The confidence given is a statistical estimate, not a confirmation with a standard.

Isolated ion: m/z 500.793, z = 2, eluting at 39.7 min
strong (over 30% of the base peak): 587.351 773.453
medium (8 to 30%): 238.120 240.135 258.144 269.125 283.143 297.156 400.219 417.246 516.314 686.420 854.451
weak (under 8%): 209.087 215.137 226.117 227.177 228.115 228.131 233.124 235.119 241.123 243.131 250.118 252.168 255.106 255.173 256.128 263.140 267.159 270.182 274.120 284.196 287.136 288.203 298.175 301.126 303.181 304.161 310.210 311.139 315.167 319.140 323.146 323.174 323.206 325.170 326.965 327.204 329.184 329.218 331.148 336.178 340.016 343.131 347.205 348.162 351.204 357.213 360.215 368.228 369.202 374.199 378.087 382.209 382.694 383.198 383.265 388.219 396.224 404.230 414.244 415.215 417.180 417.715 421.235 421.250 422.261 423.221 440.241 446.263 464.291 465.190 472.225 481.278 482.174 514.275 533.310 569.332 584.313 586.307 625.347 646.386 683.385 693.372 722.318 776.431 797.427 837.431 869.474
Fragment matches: 304.161 y2 | 417.246 y3 | 516.314 y4 | 587.351 y5 | 686.420 y6 | 773.453 y7 | 228.131 b3 | 315.167 b4 | 287.136 y2-NH3 | 400.219 y3-NH3 | 297.156 b4-H2O | 396.224 b5-H2O | 240.135 int GLS-H2O | 258.144 int GLS | 270.182 int VAV | 284.196 int AVL | 357.213 int GLSV | 383.265 int VAVL
Peptide call: GGLSVAVLER
Confidence: almost certain, 99%
Mods: none; Elemental formula: C43H77N13O14; Bond coverage: 6 of 9; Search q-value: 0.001; Order taken from the database: G1-L3, E9-R10

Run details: The origin of the sample is Arabidopsis thaliana. Recorded for this sample: extract: IgG bead affinity purification, in-gel tryptic digest. Proteins were cut into peptides with trypsin. Acquisition instrument: maXis.